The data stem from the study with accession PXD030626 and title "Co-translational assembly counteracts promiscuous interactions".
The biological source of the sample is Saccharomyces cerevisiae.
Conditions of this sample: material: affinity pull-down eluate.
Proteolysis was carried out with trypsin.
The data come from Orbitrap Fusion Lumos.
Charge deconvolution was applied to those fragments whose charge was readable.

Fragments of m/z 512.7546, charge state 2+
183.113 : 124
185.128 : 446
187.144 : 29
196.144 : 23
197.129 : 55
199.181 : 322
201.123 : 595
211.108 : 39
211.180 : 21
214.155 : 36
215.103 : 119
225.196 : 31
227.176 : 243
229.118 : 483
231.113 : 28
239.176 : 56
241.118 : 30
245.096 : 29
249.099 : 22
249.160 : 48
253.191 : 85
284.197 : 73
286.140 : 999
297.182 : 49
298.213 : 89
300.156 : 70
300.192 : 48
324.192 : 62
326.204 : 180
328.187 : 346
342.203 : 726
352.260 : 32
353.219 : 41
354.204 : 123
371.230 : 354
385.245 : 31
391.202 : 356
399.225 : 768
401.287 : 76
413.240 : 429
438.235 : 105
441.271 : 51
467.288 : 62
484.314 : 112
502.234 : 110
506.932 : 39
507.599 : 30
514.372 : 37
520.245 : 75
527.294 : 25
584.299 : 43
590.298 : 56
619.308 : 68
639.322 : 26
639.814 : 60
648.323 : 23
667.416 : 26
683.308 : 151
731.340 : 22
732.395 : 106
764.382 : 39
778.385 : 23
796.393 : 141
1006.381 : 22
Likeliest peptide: EVLYEPM[+15.9949]K (99%)
PTMs: oxidation on M7; Formula: C46H73N9O15S; Precursor mass error: -0.0 ppm; Intensity explained: 32%; Bonds covered: 4 of 7; Protein match: Peroxisomal membrane protein import receptor PEX19 (PEX19, Q07418); Neutral mass: 1023.495 Da; Order not fixed by the main ion series: E1-V2, P6-K8
Matched peaks: 201.123 (a2); 211.108 (b2-H2O); 229.118 (b2); 324.192 (b3-H2O); 342.203 (b3); 391.202 (y3); 502.234 (y4-H2O); 520.245 (y4); 619.308 (y5-CH4SO); 683.308 (y5); 732.395 (y6-CH4SO); 778.385 (y6-H2O); 796.393 (y6)